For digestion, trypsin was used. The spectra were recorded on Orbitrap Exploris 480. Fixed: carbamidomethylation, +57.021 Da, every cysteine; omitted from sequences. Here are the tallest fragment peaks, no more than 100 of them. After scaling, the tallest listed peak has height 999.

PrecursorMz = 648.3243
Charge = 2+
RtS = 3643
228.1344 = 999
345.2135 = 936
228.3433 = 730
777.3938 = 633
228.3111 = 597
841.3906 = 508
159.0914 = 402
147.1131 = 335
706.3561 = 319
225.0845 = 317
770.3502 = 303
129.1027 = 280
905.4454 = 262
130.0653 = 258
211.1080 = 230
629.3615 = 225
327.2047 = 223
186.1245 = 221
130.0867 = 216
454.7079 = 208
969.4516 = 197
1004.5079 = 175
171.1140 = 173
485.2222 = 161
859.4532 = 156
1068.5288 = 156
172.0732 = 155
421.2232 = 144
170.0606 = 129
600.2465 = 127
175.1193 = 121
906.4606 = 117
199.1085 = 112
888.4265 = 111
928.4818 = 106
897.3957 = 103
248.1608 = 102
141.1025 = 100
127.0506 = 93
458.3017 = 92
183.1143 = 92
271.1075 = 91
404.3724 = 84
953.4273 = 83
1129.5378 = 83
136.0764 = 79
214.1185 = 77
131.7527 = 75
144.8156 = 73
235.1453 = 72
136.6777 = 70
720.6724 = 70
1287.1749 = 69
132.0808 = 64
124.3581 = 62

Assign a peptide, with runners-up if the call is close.
* LNVQAGLDYM(+15.99)R - almost certain, 99%

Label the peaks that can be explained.
228.1344 [b2], 777.3938 [y7-CH4SO], 841.3906 [y7], 706.3561 [y6-CH4SO], 770.3502 [y6], 905.4454 [y8-CH4SO], 211.1080 [b2-NH3], 327.2047 [b3], 969.4516 [y8], 485.2222 [y3], 1068.5288 [y9], 421.2232 [y3-CH4SO], 600.2465 [y4], 175.1193 [y1], 136.0764 [imm Y]

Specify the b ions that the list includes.
b2 and b3.